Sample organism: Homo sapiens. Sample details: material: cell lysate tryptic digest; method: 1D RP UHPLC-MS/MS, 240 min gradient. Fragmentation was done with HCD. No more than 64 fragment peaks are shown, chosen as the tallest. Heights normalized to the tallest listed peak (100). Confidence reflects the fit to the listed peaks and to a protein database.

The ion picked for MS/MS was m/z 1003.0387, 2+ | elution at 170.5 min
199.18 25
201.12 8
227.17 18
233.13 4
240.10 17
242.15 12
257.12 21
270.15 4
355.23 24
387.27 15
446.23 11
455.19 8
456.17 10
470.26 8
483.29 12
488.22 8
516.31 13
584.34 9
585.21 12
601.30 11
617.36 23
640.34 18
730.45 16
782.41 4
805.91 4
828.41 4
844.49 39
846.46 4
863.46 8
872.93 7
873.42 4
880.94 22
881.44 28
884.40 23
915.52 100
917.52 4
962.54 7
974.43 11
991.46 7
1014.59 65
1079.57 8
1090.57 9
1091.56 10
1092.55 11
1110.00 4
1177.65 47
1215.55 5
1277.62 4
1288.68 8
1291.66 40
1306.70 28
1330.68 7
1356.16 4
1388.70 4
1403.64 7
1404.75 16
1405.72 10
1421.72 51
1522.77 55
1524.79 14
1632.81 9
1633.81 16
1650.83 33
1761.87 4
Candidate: LLQQTDEYVANLTELVR
P(correct): 99%
Elemental formula: C88H145N23O30
Monoisotopic mass: 2004.0528 Da
Mass error: +5.0 ppm
Organism: Homo sapiens
Order taken from the database: L15-R17
Peak assignments: 199.18 -> a(2); 227.17 -> b(2); 242.15 -> internal-LQ; 257.12 -> internal-QQ; 355.23 -> b(3); 387.27 -> y(3); 483.29 -> b(4); 516.31 -> y(4); 584.34 -> b(5); 617.36 -> y(5); 730.45 -> y(6); 828.41 -> b(7); 844.49 -> y(7); 880.94 -> y(15)-H2O 2+; 881.44 -> y(15)-NH3 2+; 915.52 -> y(8); 974.43 -> b(8)-NH3; 991.46 -> b(8); 1014.59 -> y(9); 1177.65 -> y(10); 1288.68 -> y(11)-H2O; 1306.70 -> y(11); 1388.70 -> b(12); 1421.72 -> y(12); 1522.77 -> y(13); 1632.81 -> y(14)-H2O; 1633.81 -> y(14)-NH3; 1650.83 -> y(14); 1761.87 -> y(15)-NH3